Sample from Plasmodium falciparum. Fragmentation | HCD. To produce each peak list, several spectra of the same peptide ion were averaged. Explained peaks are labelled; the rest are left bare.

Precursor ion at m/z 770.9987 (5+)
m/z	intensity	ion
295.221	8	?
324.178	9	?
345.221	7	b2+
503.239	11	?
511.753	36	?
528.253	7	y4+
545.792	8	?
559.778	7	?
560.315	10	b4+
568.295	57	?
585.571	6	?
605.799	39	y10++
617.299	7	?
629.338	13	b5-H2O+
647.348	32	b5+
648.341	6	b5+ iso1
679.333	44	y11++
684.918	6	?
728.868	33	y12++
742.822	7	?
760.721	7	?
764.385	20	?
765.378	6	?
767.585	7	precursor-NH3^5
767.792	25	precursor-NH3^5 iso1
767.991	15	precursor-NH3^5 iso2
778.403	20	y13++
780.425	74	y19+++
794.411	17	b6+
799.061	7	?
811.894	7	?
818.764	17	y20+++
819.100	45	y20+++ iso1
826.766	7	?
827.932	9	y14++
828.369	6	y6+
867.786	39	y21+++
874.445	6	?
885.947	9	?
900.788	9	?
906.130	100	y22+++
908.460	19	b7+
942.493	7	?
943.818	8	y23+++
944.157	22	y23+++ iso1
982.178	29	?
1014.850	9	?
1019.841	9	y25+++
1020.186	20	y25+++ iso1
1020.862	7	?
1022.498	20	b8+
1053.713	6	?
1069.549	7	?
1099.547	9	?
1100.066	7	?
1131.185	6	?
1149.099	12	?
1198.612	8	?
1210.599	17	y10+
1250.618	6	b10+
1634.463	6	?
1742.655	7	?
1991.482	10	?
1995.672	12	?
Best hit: (itraq4)-SLTNSFNNLDFDPSK(itraq4)LDVVVFPVSVHYDHTR, 0.99
Elemental formula: C169[13C]6H264N44[15N]2O52
Monoisotopic mass: 3849.9570 Da
Share of listed intensity explained: 64%
From protein: Triosephosphate isomerase (TPI, Q7KQM0)
Protein positions: 22-52